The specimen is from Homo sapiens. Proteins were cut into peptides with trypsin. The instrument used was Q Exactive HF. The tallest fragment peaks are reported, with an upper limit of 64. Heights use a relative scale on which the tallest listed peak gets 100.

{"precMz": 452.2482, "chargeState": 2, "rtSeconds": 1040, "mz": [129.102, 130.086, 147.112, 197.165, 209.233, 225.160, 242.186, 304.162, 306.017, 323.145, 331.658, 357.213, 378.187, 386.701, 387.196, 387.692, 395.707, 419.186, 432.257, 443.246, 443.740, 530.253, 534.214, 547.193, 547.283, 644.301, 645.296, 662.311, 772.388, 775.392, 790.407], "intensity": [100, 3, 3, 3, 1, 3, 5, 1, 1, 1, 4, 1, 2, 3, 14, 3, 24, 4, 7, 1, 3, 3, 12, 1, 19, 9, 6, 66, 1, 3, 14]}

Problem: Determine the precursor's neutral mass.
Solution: In daltons, 902.482, from (m/z − 1.00728) × 2.

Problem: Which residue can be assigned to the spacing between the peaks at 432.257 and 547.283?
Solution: The residue mass of aspartate (D) is 115.027, which matches the gap of 115.026.

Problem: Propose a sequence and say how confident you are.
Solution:
#1 LKDDREK [99%]

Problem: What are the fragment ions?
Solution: 129.10 y1-18, 130.09 y1-17, 147.11 y1, 225.16 b2-17, 242.19 b2, 323.15 y5-17^2+, 331.66 y5^2+, 357.21 b3, 386.70 y6-18^2+, 387.20 y6-17^2+, 395.71 y6^2+, 432.26 y3, 443.25 parent-18^2+, 530.25 y4-17, 547.28 y4, 644.30 y5-18, 662.31 y5, 772.39 y6-18, 790.41 y6

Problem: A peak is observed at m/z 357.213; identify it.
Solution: For m/z 357.213, the assignment is b3: the first 3 residues (LKD), charge 1+.

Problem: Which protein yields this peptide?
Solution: Cytoplasmic dynein 1 heavy chain 1 (DYNC1H1, Q14204), residues 1290 to 1296.

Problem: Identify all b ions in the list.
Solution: b2 and b3.